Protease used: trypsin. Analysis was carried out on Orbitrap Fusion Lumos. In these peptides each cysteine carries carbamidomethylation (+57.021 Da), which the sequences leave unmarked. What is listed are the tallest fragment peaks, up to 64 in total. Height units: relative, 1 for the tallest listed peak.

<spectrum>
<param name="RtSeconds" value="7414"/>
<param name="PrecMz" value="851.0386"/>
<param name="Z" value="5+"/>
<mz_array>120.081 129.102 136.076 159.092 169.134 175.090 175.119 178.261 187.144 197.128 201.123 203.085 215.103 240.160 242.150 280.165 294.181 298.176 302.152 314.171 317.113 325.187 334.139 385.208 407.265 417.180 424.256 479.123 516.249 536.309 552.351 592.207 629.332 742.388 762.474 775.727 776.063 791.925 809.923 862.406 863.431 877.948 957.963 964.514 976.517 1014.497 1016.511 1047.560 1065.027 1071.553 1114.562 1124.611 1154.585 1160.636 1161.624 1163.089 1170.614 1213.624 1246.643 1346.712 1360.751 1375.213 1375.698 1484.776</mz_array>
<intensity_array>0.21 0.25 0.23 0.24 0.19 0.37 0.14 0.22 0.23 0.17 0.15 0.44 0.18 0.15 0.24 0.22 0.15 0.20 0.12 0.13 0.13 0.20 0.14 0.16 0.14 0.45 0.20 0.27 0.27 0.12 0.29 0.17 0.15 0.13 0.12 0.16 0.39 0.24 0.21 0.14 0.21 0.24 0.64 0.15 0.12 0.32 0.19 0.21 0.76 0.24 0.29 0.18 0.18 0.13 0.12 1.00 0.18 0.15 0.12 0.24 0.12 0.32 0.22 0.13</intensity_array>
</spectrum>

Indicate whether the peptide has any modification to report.
No.

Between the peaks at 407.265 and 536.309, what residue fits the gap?
They sit 129.044 apart, and that matches glutamate (E) (residue mass 129.043).

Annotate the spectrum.
294.181  y2
407.265  y3
536.309  y4
762.474  y6
1161.624  y9
1346.712  y11
742.388  y12++
791.925  y13++
877.948  y15++
957.963  y16++
1014.497  y17++
1065.027  y18++
1114.562  y19++
1163.089  y20++
775.727  y20+++
203.085  b2
302.152  b3
417.180  b4
516.249  b5
629.332  b6
129.102  y1-H2O
1154.585  y20-NH3++
1375.698  b25-H2O++
175.090  a2
169.134  int. VP-CO
197.128  int. VP
201.123  int. VT
215.103  int. VD
242.150  int. LQ
280.165  int. PVT-H2O
298.176  int. PVT
314.171  int. VDV
325.187  int. PIN
385.208  int. AVDV
424.256  int. PINV
120.081  imm F
776.063  y20+++ 13C

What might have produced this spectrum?
MAVDVLQFEENVKPINVPVTICGDVHGQFHDLLELFK, near certain, 99%

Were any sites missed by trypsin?
Count: 0.

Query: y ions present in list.
y2, y3, y4, y6, y9, y11, y12, y13, y15, y16, y17, y18, y19 and y20.

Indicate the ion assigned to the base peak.
The signal at m/z 1163.089 is annotated y20++: the last 20 residues (PVTICGDVHGQFHDLLELFK), charge 2+.

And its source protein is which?
Serine/threonine-protein phosphatase PP2A-1 catalytic subunit (PPH21, P23594), residues 94 to 130 (shared; other genes: 1).